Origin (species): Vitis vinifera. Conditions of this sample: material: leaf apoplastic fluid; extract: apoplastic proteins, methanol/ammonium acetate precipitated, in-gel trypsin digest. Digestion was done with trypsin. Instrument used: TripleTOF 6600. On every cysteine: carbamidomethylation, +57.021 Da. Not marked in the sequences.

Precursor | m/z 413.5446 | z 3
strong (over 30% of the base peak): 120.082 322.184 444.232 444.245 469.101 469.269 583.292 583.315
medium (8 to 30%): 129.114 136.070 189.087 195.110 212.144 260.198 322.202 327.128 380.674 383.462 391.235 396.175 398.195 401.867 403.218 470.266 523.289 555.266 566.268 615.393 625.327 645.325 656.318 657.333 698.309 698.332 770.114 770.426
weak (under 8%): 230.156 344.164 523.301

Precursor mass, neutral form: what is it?
The expression (m/z − 1.00728) × 3 evaluates to 1237.612 Da.

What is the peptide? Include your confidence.
TKVDPDNFFR (confidence 99%)

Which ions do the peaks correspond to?
322.184 is y2+ | 469.269 is y3+ | 583.292 is y4+ | 698.332 is y5+ | 398.195 is y6++ | 230.156 is b2+ | 444.245 is b4+ | 656.318 is b6+ | 566.268 is y4-NH3+ | 212.144 is b2-H2O+ | 523.289 is b5-H2O+ | 327.128 is int. PDN | 120.082 is imm. F | 129.114 is imm. R

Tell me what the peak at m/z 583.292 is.
At m/z 583.292: y4+, corresponding to the last 4 residues (NFFR), charge 1+.

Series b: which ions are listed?
b2, b4 and b6.

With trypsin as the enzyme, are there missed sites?
The chain stayed uncut after K2, which makes 1.

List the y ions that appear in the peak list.
y2, y3, y4, y5 and y6.